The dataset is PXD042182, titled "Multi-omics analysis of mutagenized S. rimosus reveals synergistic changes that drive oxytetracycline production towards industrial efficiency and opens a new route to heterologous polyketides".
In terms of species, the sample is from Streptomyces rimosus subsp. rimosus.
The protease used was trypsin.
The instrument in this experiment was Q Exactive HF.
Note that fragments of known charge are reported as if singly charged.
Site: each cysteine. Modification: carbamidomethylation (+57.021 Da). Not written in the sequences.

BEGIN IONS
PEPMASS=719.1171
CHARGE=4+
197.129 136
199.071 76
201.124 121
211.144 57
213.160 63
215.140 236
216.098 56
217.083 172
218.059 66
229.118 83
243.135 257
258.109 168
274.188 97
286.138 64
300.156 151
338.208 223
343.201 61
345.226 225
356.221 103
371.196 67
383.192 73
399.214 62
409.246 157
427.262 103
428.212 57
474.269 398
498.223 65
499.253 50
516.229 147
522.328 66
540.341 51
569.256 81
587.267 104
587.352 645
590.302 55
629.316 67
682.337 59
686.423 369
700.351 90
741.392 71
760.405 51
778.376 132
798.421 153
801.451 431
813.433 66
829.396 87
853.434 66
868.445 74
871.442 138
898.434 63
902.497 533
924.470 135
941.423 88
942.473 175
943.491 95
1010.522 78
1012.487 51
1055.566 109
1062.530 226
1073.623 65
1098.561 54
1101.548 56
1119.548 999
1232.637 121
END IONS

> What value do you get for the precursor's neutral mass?
2872.439 Da [(m/z − 1.00728) × 4].

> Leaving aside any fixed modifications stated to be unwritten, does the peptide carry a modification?
No modifications to list.

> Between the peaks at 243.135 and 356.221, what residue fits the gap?
Taking the difference yields 113.086, in agreement with leucine or isoleucine (L/I), residue mass 113.084.

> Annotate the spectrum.
- 1119.548: y10
- 587.352: y5
- 902.497: y8
- 801.451: y7
- 474.269: y4
- 686.423: y6
- 243.135: b2
- 215.140: a2
- 1062.530: y9
- 345.226: y3
- 338.208: b3-H2O
- 942.473: b9
- 217.083: internal DT
- 258.109: internal ADA
- 409.246: b4-H2O
- 300.156: internal ALD
- 871.442: b8
- 924.470: b9-H2O
- 1232.637: y11
- 201.124: internal LS
- 1055.566: b10
- 356.221: b3
- 427.262: b4
- 274.188: y2
- 229.118: internal LD
- 199.071: internal DT-H2O
- 371.196: internal IADA
- 853.434: b8-H2O
- 218.059: internal GC
- 522.328: b5-H2O
- 213.160: internal VL
- 1101.548: y10-H2O
- 540.341: b5

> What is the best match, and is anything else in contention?
ELLALDTDALSEIADALGCTDVLEAVR
Estimated confidence: near certain

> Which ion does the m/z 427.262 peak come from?
Ion b4 is the peak at m/z 427.262: the first 4 residues (ELLA), charge 1+.

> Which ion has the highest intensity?
Peak m/z 1119.548 -> y10: the last 10 residues (GCTDVLEAVR), charge 1+.

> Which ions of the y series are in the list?
y2, y3, y4, y5, y6, y7, y8, y9, y10 and y11.